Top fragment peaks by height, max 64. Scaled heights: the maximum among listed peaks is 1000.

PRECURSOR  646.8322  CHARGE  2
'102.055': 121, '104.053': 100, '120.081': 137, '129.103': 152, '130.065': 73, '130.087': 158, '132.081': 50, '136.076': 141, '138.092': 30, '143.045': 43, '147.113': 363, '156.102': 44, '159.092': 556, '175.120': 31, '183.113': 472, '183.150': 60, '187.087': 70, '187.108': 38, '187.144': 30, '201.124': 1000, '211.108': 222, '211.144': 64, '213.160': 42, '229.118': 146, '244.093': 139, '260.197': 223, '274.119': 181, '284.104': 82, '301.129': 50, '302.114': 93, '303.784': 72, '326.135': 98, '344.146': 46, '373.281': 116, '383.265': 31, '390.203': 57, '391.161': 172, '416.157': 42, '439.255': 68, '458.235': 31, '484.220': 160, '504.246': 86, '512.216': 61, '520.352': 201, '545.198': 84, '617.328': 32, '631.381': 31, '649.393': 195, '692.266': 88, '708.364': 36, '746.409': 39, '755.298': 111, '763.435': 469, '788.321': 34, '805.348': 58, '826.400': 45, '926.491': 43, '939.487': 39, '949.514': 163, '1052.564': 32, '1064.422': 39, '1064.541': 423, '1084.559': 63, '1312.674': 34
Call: EVDWNEFLIK - 99%
Calculated mass: 1291.6449 Da; Error: +3.9 ppm; Explained intensity: 72%; Bonds covered: 8 of 9; Measured neutral mass: 1291.650 Da; Order not shown by the fragments: E1-V2
Peak identities:
| m/z | ion |
|---|---|
| 147.113 | y1 |
| 260.197 | y2 |
| 373.281 | y3 |
| 520.352 | y4 |
| 649.393 | y5 |
| 763.435 | y6 |
| 949.514 | y7 |
| 1064.541 | y8 |
| 229.118 | b2 |
| 344.146 | b3 |
| 129.103 | y1-H2O |
| 130.087 | y1-NH3 |
| 631.381 | y5-H2O |
| 746.409 | y6-NH3 |
| 211.108 | b2-H2O |
| 326.135 | b3-H2O |
| 512.216 | b4-H2O |
| 755.298 | b6-H2O |
| 102.055 | a1 |
| 201.124 | a2 |
| 244.093 | internal NE |
| 274.119 | internal DW-CO |
| 301.129 | internal WN |
| 302.114 | internal DW |
| 390.203 | internal EFL |
| 391.161 | internal NEF |
| 416.157 | internal DWN |
| 504.246 | internal NEFL |
| 545.198 | internal DWNE |
| 120.081 | immonium F |
| 159.092 | immonium W |

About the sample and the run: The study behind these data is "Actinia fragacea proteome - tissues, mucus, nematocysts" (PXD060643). Source species: Actinia fragacea. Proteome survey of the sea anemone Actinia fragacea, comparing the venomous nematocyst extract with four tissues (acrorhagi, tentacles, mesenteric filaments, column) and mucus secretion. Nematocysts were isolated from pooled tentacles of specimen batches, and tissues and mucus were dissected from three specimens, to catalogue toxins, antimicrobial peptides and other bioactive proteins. Experimental condition: extract: SDT buffer protein extract, trypsin digest. Proteolysis: trypsin. Fragmentation: HCD; instrument: Q Exactive HF.